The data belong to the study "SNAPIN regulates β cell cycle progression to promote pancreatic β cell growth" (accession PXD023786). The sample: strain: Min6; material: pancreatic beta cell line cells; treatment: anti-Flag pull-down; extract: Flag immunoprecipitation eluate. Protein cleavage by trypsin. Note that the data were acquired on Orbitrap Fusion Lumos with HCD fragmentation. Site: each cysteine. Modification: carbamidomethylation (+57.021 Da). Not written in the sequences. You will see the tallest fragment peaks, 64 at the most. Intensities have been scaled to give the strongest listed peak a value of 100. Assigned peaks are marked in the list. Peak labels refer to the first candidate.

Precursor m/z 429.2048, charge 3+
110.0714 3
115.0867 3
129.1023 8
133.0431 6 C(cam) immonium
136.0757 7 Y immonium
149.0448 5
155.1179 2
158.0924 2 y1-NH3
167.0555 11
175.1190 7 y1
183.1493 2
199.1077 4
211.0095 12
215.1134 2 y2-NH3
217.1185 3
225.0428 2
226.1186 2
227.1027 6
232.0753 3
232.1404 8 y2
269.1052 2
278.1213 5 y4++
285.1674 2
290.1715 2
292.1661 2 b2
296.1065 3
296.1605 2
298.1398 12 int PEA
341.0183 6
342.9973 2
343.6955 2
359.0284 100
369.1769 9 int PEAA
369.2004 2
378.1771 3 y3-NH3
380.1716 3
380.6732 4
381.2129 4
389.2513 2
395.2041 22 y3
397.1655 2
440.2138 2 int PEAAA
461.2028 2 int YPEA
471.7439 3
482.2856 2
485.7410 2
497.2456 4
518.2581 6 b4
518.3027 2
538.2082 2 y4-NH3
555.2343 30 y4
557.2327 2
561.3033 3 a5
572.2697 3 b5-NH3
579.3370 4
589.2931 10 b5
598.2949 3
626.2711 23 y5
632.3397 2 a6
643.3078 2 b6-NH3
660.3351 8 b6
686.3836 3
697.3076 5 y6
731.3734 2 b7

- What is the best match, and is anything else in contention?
  KYPEAAACYGR (confidence 0.99)